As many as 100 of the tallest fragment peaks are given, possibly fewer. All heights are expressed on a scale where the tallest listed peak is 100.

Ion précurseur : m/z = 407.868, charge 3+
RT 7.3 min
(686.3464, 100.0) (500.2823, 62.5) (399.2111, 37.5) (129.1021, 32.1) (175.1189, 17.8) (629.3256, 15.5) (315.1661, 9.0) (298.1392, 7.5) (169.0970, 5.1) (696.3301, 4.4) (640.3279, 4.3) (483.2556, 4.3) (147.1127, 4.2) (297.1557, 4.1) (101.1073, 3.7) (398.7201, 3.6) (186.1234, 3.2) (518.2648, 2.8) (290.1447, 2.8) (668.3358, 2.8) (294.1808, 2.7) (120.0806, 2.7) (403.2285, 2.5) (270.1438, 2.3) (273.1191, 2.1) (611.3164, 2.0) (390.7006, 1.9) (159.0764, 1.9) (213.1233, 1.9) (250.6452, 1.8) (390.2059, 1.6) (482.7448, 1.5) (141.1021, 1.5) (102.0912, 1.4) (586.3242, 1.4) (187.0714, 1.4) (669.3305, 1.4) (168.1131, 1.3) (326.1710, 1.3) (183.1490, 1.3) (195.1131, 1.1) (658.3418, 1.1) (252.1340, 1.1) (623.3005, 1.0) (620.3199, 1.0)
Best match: DAASEKMKEGR [probable]
Molecular formula: C48H84N16O19S; Monoisotopic mass: 1220.5819 Da; Intensity explained: 8%; Cleavages seen: 4 of 10
Marked peaks:
- 175.1189: y1
- 620.3199: y5
- 482.7448: y8^2
- 518.2648: y9^2
- 187.0714: b2
- 159.0764: a2
- 101.1073: immonium K
Likely also present: KGEPIDR/2 at m/z 407.72, with b2 186.1234, y2 290.1447, b3 315.1661, y3 403.2285, y4 500.2823, y5 629.3256, b6 640.3279, y6 686.3464

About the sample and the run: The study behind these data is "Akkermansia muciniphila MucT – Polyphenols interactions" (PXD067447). Organism(s): Akkermansia muciniphila ATCC BAA-835. Recorded for this sample: strain: MucT (ATCC BAA-835); material: cells; medium: basal medium; treatment: vehicle control; time: 12 h. The peptides come from proteins digested with trypsin. Precursors were fragmented using HCD; instrument: Orbitrap Exploris 480.